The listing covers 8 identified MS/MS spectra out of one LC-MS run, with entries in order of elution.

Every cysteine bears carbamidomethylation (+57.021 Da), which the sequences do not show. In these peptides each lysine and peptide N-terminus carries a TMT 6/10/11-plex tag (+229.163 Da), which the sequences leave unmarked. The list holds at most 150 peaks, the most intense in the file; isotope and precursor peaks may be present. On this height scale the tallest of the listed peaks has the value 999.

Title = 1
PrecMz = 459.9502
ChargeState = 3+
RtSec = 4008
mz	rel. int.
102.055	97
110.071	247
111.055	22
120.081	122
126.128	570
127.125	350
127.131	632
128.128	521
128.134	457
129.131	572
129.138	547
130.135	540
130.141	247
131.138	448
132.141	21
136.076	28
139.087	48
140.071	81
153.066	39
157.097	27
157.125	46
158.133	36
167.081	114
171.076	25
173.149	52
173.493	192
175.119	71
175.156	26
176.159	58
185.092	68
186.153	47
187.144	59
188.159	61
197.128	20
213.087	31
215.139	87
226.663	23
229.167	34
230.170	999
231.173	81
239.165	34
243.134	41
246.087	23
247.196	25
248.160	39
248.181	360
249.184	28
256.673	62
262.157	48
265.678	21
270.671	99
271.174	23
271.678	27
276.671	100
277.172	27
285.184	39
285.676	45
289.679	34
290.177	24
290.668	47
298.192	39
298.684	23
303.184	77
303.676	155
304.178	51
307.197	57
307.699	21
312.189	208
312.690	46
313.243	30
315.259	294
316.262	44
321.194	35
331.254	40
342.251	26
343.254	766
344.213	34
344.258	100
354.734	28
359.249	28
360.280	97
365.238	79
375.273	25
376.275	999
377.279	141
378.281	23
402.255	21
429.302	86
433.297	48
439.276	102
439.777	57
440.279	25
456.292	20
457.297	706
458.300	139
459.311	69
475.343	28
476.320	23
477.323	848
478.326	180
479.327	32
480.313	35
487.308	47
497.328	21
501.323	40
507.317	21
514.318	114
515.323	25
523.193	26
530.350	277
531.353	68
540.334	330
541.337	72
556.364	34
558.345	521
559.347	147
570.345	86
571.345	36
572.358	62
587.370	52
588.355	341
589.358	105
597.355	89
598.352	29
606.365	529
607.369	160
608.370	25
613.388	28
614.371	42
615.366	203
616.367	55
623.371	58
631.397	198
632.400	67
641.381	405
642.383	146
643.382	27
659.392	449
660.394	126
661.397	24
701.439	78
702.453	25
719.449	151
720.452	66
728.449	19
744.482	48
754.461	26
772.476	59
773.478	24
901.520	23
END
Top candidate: INTTLETK
P(correct): 0.99
Peak annotations: {"376.275": "y1", "477.323": "y2", "239.165": "y2++", "606.365": "y3", "719.449": "y4", "343.254": "b1", "457.297": "b2", "558.345": "b3", "659.392": "b4", "772.476": "b5", "901.520": "b6", "359.249": "y1-NH3", "459.311": "y2-H2O", "588.355": "y3-H2O", "701.439": "y4-H2O", "540.334": "b3-H2O", "641.381": "b4-H2O", "754.461": "b5-H2O", "315.259": "a1", "429.302": "a2", "530.350": "a3", "631.397": "a4", "744.482": "a5", "187.144": "TL-CO internal", "197.128": "TL-H2O internal", "215.139": "TL internal", "243.134": "LE internal", "102.055": "imm(E)", "230.170": "tag ion", "126.128": "reporter ion", "127.125": "reporter ion", "127.131": "reporter ion", "128.128": "reporter ion", "128.134": "reporter ion", "129.131": "reporter ion", "129.138": "reporter ion", "130.135": "reporter ion", "130.141": "reporter ion", "131.138": "reporter ion", "132.141": "reporter ion isotope", "231.173": "tag ion isotope", "316.262": "a1 isotope", "344.258": "b1 isotope", "377.279": "y1 isotope", "378.281": "y1 2nd isotope", "458.300": "b2 isotope", "478.326": "y2 isotope", "479.327": "y2 2nd isotope", "531.353": "a3 isotope", "541.337": "b3-H2O isotope", "559.347": "b3 isotope", "589.358": "y3-H2O isotope", "607.369": "y3 isotope", "608.370": "y3 2nd isotope", "632.400": "a4 isotope", "642.383": "b4-H2O isotope", "643.382": "b4-H2O 2nd isotope", "660.394": "b4 isotope", "661.397": "b4 2nd isotope", "720.452": "y4 isotope", "773.478": "b5 isotope"}

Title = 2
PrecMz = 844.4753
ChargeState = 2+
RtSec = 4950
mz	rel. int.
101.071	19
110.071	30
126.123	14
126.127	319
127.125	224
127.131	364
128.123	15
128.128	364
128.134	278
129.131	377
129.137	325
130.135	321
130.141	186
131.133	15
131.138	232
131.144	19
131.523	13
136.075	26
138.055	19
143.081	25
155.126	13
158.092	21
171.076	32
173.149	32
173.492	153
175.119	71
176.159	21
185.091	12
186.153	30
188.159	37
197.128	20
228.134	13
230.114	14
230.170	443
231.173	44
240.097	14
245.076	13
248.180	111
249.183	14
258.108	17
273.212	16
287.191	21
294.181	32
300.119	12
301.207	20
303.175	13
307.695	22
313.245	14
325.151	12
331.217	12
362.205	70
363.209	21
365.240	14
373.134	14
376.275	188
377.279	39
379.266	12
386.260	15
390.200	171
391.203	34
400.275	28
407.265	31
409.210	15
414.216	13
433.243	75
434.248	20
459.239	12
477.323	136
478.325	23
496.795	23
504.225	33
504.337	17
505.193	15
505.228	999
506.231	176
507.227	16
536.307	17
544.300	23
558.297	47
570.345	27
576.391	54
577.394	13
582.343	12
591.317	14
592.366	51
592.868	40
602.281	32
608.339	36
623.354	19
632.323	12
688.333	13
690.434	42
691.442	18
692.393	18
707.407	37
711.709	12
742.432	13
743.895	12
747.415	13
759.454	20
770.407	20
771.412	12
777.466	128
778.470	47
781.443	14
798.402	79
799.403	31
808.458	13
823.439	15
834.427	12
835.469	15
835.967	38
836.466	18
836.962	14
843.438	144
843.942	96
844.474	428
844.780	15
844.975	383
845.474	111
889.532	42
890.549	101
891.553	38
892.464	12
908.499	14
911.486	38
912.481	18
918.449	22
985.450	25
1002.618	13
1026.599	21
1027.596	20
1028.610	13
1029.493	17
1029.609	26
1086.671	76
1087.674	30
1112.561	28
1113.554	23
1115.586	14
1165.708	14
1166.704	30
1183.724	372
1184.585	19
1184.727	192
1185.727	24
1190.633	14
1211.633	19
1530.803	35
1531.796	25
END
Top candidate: CDPPVISNVTK
P(correct): 0.99
Peak annotations: {"376.275": "y1", "477.323": "y2", "576.391": "y3", "690.434": "y4", "777.466": "y5", "890.549": "y6", "1086.671": "y8", "1183.724": "y9", "592.366": "y9++", "390.200": "b1", "505.228": "b2", "602.281": "b3", "798.402": "b5", "911.486": "b6", "1112.561": "b8", "1211.633": "b9", "759.454": "y5-H2O", "1165.708": "y9-H2O", "1166.704": "y9-NH3", "362.205": "a1", "770.407": "a5", "835.469": "precursor-H2O++", "835.967": "precursor-NH3++", "844.474": "precursor++", "197.128": "PV internal", "294.181": "PPV internal", "407.265": "PPVI internal", "409.210": "DPPV internal", "608.339": "PPVISN internal", "230.170": "tag ion", "126.123": "reporter ion", "126.127": "reporter ion", "127.125": "reporter ion", "127.131": "reporter ion", "128.123": "reporter ion", "128.128": "reporter ion", "128.134": "reporter ion", "129.131": "reporter ion", "129.137": "reporter ion", "130.135": "reporter ion", "130.141": "reporter ion", "131.133": "reporter ion", "131.138": "reporter ion", "131.144": "reporter ion", "231.173": "tag ion isotope", "363.209": "a1 isotope", "377.279": "y1 isotope", "391.203": "b1 isotope", "478.325": "y2 isotope", "506.231": "b2 isotope", "577.394": "y3 isotope", "592.868": "y9++ isotope", "691.442": "y4 isotope", "771.412": "a5 isotope", "778.470": "y5 isotope", "799.403": "b5 isotope", "836.466": "precursor-NH3++ isotope", "836.962": "precursor-NH3++ 2nd isotope", "844.975": "precursor++ isotope", "845.474": "precursor++ 2nd isotope", "891.553": "y6 isotope", "912.481": "b6 isotope", "1087.674": "y8 isotope", "1184.727": "y9 isotope", "1185.727": "y9 2nd isotope"}

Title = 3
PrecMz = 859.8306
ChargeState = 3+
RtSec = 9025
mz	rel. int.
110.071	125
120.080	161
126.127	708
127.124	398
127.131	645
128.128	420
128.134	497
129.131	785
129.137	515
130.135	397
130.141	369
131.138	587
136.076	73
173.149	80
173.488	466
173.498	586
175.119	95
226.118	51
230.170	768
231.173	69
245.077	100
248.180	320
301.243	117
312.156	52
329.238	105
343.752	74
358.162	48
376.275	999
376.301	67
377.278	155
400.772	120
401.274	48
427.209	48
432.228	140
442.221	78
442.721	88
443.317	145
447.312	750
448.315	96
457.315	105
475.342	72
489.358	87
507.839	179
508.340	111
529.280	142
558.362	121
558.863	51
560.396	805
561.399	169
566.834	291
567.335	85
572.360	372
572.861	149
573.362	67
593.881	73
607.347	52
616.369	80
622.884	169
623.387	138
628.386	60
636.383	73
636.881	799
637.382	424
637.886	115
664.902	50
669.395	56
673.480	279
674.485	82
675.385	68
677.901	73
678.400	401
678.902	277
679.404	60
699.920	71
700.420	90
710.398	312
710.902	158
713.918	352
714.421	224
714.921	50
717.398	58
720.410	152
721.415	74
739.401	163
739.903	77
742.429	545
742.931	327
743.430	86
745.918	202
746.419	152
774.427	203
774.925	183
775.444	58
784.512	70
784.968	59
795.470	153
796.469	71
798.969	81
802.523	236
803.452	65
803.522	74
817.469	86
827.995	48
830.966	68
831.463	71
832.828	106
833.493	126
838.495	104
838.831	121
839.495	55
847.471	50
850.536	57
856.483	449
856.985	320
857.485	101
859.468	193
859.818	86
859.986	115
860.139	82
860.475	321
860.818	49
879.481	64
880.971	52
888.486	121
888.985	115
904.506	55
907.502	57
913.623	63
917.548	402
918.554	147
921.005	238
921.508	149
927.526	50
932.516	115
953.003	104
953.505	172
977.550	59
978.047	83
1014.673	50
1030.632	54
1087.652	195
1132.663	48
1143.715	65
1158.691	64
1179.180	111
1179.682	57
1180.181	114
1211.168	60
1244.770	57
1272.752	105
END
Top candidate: VKNLTEEM[Oxidation]AGLDEIIAK
P(correct): 0.99
Peak annotations: {"376.275": "y1", "447.312": "y2", "560.396": "y3", "673.480": "y4", "802.523": "y5", "917.548": "y6", "1030.632": "y7", "1087.652": "y8", "1158.691": "y9", "329.238": "b1", "343.752": "b2++", "400.772": "b3++", "913.623": "b4", "457.315": "b4++", "1014.673": "b5", "507.839": "b5++", "1143.715": "b6", "572.360": "b6++", "1272.752": "b7", "636.881": "b7++", "710.398": "b8++", "745.918": "b9++", "774.427": "b10++", "830.966": "b11++", "888.486": "b12++", "953.003": "b13++", "784.512": "y5-H2O", "879.481": "b12-H2O++", "301.243": "a1", "838.495": "precursor-CH4SO+++", "245.077": "DE internal", "358.162": "LDE internal", "230.170": "tag ion", "126.127": "reporter ion", "127.124": "reporter ion", "127.131": "reporter ion", "128.128": "reporter ion", "128.134": "reporter ion", "129.131": "reporter ion", "129.137": "reporter ion", "130.135": "reporter ion", "130.141": "reporter ion", "131.138": "reporter ion", "231.173": "tag ion isotope", "377.278": "y1 isotope", "401.274": "b3++ isotope", "448.315": "y2 isotope", "508.340": "b5++ isotope", "561.399": "y3 isotope", "572.861": "b6++ isotope", "573.362": "b6++ 2nd isotope", "637.382": "b7++ isotope", "637.886": "b7++ 2nd isotope", "674.485": "y4 isotope", "710.902": "b8++ isotope", "746.419": "b9++ isotope", "774.925": "b10++ isotope", "803.522": "y5 isotope", "831.463": "b11++ isotope", "838.831": "precursor-CH4SO+++ isotope", "888.985": "b12++ isotope", "918.554": "y6 isotope", "953.505": "b13++ isotope"}

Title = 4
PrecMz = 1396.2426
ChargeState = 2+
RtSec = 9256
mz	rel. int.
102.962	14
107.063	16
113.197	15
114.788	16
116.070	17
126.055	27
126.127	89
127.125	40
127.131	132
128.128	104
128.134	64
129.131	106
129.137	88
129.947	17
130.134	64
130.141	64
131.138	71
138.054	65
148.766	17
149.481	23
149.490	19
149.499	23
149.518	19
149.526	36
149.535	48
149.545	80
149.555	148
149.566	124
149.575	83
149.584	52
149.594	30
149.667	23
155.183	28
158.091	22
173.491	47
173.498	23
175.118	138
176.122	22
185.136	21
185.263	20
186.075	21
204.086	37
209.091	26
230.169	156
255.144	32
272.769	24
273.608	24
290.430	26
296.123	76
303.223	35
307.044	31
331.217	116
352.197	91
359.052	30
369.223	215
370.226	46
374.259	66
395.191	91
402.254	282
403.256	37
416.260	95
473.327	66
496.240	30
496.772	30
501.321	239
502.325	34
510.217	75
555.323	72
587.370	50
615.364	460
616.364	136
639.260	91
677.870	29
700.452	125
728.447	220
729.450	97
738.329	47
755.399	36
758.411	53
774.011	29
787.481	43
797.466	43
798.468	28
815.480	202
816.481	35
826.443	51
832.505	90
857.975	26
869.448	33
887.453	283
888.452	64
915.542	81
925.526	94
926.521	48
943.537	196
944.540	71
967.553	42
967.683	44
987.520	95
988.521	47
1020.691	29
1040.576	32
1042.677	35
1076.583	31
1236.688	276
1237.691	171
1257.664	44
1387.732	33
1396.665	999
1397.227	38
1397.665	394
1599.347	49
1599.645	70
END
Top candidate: TAVNISQPSEPSDPVTIAAESVPPR
P(correct): 0.99
Peak annotations: {"175.118": "y1", "369.223": "y3", "555.323": "y5", "755.399": "y7", "826.443": "y8", "1236.688": "y12", "331.217": "b1", "402.254": "b2", "501.321": "b3", "615.364": "b4", "728.447": "b5", "815.480": "b6", "943.537": "b7", "158.091": "y1-NH3", "255.144": "y2-NH3", "352.197": "y3-NH3", "797.466": "b6-H2O", "925.526": "b7-H2O", "303.223": "a1", "374.259": "a2", "473.327": "a3", "587.370": "a4", "700.452": "a5", "787.481": "a6", "915.542": "a7", "496.240": "PSDPV internal", "230.169": "tag ion", "126.127": "reporter ion", "127.125": "reporter ion", "127.131": "reporter ion", "128.128": "reporter ion", "128.134": "reporter ion", "129.131": "reporter ion", "129.137": "reporter ion", "130.134": "reporter ion", "130.141": "reporter ion", "131.138": "reporter ion", "176.122": "y1 isotope", "370.226": "y3 isotope", "403.256": "b2 isotope", "502.325": "b3 isotope", "616.364": "b4 isotope", "729.450": "b5 isotope", "798.468": "b6-H2O isotope", "816.481": "b6 isotope", "944.540": "b7 isotope", "1237.691": "y12 isotope"}

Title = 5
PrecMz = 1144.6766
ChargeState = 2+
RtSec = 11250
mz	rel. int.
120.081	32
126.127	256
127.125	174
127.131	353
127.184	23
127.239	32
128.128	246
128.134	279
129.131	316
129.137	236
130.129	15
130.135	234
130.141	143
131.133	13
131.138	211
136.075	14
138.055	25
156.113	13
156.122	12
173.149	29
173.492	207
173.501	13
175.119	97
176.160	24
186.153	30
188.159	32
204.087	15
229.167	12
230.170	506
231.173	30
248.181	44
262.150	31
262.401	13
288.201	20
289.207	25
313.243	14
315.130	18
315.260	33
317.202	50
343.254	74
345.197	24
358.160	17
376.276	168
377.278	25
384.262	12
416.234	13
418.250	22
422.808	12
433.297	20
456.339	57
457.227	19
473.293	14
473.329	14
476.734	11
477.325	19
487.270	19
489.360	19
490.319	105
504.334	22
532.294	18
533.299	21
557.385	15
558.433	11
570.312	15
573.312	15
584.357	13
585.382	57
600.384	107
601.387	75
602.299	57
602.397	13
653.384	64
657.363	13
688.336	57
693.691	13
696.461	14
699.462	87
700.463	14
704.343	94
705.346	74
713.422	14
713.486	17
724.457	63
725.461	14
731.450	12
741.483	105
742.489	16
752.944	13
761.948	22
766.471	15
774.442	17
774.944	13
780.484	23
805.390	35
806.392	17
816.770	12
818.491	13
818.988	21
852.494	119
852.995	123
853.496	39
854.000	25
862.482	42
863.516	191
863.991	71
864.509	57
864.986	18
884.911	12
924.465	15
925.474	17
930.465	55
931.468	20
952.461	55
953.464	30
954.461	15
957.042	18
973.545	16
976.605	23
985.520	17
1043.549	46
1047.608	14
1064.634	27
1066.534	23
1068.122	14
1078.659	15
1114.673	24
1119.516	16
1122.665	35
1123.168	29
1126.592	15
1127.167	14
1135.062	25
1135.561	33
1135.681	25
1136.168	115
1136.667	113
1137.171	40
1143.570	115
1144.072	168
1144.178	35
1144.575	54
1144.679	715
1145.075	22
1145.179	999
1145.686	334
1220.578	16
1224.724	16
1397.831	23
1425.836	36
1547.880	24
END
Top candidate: LLERPPEFTLPLYNK
P(correct): 0.99
Peak annotations: {"376.276": "y1", "490.319": "y2", "653.384": "y3", "766.471": "y4", "863.516": "y5", "976.605": "y6", "1224.724": "y8", "1547.880": "y11", "774.442": "y11++", "852.494": "y12++", "973.545": "y14++", "343.254": "b1", "456.339": "b2", "585.382": "b3", "741.483": "b4", "1064.634": "b7", "1425.836": "b10", "713.422": "b10++", "761.948": "b11++", "818.491": "b12++", "957.042": "b14++", "473.293": "y2-NH3", "724.457": "b4-NH3", "1047.608": "b7-NH3", "752.944": "b11-H2O++", "315.260": "a1", "557.385": "a3", "713.486": "a4", "1397.831": "a10", "1135.681": "precursor-H2O++", "1136.168": "precursor-NH3++", "1144.679": "precursor++", "120.081": "imm(F)", "136.075": "imm(Y)", "230.170": "tag ion", "126.127": "reporter ion", "127.125": "reporter ion", "127.131": "reporter ion", "128.128": "reporter ion", "128.134": "reporter ion", "129.131": "reporter ion", "129.137": "reporter ion", "130.129": "reporter ion", "130.135": "reporter ion", "130.141": "reporter ion", "131.133": "reporter ion", "131.138": "reporter ion", "231.173": "tag ion isotope", "377.278": "y1 isotope", "725.461": "b4-NH3 isotope", "742.489": "b4 isotope", "774.944": "y11++ isotope", "818.988": "b12++ isotope", "852.995": "y12++ isotope", "853.496": "y12++ 2nd isotope", "854.000": "y12++ 3rd isotope", "1136.667": "precursor-NH3++ isotope", "1137.171": "precursor-NH3++ 2nd isotope", "1145.179": "precursor++ isotope", "1145.686": "precursor++ 2nd isotope"}

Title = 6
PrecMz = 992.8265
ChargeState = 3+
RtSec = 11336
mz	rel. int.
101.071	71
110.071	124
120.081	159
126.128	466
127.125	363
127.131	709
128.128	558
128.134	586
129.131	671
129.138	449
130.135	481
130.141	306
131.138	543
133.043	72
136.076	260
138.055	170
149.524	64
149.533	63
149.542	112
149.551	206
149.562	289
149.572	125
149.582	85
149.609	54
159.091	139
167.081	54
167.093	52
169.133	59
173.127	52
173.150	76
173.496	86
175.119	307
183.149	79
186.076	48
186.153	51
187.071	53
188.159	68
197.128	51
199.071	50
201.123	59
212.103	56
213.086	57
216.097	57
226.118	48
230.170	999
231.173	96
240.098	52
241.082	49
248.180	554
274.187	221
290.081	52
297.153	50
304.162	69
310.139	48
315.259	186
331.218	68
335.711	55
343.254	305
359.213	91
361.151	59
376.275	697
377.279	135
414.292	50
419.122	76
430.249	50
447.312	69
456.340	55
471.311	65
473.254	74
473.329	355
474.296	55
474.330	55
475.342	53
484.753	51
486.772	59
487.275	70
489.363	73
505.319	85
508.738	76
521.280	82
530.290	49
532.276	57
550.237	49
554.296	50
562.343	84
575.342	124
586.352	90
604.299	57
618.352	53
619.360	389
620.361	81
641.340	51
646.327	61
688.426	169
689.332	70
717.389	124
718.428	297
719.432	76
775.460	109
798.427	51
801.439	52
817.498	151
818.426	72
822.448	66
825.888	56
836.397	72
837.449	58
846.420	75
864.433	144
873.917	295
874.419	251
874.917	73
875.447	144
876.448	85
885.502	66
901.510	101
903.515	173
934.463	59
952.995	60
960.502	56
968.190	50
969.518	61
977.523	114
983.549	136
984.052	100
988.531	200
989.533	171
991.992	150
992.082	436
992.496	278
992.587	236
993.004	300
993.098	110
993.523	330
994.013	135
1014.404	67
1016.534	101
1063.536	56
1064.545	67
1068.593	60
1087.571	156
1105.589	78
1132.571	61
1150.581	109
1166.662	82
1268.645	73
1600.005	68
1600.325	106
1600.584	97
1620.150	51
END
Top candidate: LQM[Oxidation]EAGLCEEQLNQADALLQSDVR
P(correct): 0.99
Peak annotations: {"175.119": "y1", "274.187": "y2", "604.299": "y5", "717.389": "y6", "901.510": "y8", "1016.534": "y9", "1087.571": "y10", "343.254": "b1", "471.311": "b2", "618.352": "b3", "818.426": "b5", "875.447": "b6", "988.531": "b7", "315.259": "a1", "101.071": "imm(Q)", "133.043": "imm(C(cam))", "230.170": "tag ion", "126.128": "reporter ion", "127.125": "reporter ion", "127.131": "reporter ion", "128.128": "reporter ion", "128.134": "reporter ion", "129.131": "reporter ion", "129.138": "reporter ion", "130.135": "reporter ion", "130.141": "reporter ion", "131.138": "reporter ion", "231.173": "tag ion isotope", "876.448": "b6 isotope", "989.533": "b7 isotope"}

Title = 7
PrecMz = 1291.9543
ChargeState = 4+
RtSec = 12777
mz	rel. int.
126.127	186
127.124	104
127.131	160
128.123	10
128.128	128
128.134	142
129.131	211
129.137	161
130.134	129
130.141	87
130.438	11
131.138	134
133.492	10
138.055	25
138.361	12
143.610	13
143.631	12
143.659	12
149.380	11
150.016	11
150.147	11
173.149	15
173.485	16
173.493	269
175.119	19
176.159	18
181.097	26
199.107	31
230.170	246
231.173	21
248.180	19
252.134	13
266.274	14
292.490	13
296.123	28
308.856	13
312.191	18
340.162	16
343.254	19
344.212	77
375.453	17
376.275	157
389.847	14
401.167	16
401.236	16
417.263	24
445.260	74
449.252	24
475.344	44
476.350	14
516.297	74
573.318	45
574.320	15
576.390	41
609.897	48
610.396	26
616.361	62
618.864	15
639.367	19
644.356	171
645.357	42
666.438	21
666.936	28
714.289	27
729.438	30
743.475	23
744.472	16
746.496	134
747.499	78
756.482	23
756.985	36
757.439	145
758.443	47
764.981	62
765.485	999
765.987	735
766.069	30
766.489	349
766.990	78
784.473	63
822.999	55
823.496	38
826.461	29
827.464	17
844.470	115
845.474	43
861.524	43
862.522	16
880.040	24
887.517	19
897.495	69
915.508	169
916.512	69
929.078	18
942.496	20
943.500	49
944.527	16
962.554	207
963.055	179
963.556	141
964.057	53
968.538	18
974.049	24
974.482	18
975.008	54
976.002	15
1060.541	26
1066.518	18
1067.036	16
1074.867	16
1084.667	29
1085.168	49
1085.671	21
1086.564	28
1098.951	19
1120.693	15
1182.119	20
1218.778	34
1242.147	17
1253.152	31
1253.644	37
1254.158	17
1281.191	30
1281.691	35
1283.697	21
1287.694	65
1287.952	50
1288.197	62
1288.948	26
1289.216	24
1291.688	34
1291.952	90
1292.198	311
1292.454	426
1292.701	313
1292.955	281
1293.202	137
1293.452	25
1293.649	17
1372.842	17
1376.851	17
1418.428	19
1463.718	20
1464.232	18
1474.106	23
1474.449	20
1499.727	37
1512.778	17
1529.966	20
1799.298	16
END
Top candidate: NTAGAISAPSESTETIICKDEYEAPTIVLDPTIKDGLTVK
P(correct): 0.99
Peak annotations: {"376.275": "y1", "475.344": "y2", "576.390": "y3", "746.496": "y5", "861.524": "y6", "1218.778": "y7", "609.897": "y7++", "666.438": "y8++", "1529.966": "y10", "765.485": "y10++", "822.999": "y11++", "929.078": "y13++", "1084.667": "y16++", "344.212": "b1", "445.260": "b2", "516.297": "b3", "573.318": "b4", "644.356": "b5", "757.439": "b6", "844.470": "b7", "915.508": "b8", "1253.152": "b20++", "1463.718": "b23++", "756.482": "y10-H2O++", "826.461": "b7-H2O", "897.495": "b8-H2O", "417.263": "a2", "616.361": "a5", "887.517": "a8", "1287.694": "precursor-NH3++++", "1291.952": "precursor++++", "181.097": "PT-H2O internal", "199.107": "PT internal", "312.191": "PTI internal", "401.167": "PSES internal", "639.367": "PTIVLD internal", "784.473": "PTIKD internal", "230.170": "tag ion", "126.127": "reporter ion", "127.124": "reporter ion", "127.131": "reporter ion", "128.123": "reporter ion", "128.128": "reporter ion", "128.134": "reporter ion", "129.131": "reporter ion", "129.137": "reporter ion", "130.134": "reporter ion", "130.141": "reporter ion", "131.138": "reporter ion", "231.173": "tag ion isotope", "476.350": "y2 isotope", "574.320": "b4 isotope", "610.396": "y7++ isotope", "645.357": "b5 isotope", "666.936": "y8++ isotope", "747.499": "y5 isotope", "756.985": "y10-H2O++ isotope", "758.443": "b6 isotope", "765.987": "y10++ isotope", "766.489": "y10++ 2nd isotope", "766.990": "y10++ 3rd isotope", "823.496": "y11++ isotope", "827.464": "b7-H2O isotope", "845.474": "b7 isotope", "862.522": "y6 isotope", "916.512": "b8 isotope", "1085.168": "y16++ isotope", "1085.671": "y16++ 2nd isotope", "1253.644": "b20++ isotope", "1287.952": "precursor-NH3++++ isotope", "1288.197": "precursor-NH3++++ 2nd isotope", "1292.198": "precursor++++ isotope", "1292.454": "precursor++++ 2nd isotope", "1292.701": "precursor++++ 3rd isotope"}

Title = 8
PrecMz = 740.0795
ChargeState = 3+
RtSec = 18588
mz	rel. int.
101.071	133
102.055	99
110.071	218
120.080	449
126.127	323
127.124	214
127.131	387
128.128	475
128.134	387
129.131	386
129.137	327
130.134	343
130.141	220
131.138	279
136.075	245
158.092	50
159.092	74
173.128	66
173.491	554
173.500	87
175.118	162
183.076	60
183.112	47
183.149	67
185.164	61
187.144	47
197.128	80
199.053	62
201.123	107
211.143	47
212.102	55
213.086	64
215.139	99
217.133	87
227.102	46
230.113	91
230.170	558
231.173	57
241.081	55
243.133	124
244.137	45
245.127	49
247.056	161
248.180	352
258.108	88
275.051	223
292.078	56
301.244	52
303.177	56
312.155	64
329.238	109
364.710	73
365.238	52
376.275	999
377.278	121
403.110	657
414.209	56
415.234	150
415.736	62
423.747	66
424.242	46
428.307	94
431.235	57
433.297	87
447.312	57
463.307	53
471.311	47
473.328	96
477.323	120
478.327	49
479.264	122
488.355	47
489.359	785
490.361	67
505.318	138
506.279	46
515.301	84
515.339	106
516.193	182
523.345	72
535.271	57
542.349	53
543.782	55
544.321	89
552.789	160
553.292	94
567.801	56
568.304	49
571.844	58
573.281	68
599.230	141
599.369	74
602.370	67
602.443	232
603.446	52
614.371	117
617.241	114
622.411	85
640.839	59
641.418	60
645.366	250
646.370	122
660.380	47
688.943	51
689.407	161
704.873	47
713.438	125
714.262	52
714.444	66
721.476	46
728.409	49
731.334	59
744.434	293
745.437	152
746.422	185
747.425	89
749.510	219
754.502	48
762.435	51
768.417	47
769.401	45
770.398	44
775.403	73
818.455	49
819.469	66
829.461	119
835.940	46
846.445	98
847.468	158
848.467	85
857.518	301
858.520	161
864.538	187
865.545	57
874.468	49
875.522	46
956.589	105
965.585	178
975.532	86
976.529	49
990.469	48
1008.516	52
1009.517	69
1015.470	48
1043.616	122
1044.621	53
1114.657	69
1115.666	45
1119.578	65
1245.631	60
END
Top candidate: VVSSSGTQEASVLVTIQQR
P(correct): 0.99
Peak annotations: {"175.118": "y1", "303.177": "y2", "431.235": "y3", "544.321": "y4", "645.366": "y5", "744.434": "y6", "857.518": "y7", "956.589": "y8", "1043.616": "y9", "1114.657": "y10", "329.238": "b1", "428.307": "b2", "515.339": "b3", "602.370": "b4", "689.407": "b5", "746.422": "b6", "847.468": "b7", "975.532": "b8", "158.092": "y1-NH3", "414.209": "y3-NH3", "728.409": "b6-H2O", "829.461": "b7-H2O", "301.244": "a1", "101.071": "imm(Q)", "102.055": "imm(E)", "230.170": "tag ion", "126.127": "reporter ion", "127.124": "reporter ion", "127.131": "reporter ion", "128.128": "reporter ion", "128.134": "reporter ion", "129.131": "reporter ion", "129.137": "reporter ion", "130.134": "reporter ion", "130.141": "reporter ion", "131.138": "reporter ion", "231.173": "tag ion isotope", "646.370": "y5 isotope", "745.437": "y6 isotope", "747.425": "b6 isotope", "848.467": "b7 isotope", "858.520": "y7 isotope", "976.529": "b8 isotope", "1044.621": "y9 isotope", "1115.666": "y10 isotope"}

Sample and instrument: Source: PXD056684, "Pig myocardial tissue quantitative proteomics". Species: Sus scrofa domesticus. Sample conditions: strain: Large White; material: myocardial tissue. Enzyme used for proteolysis: trypsin. These are HCD spectra acquired on Orbitrap Fusion.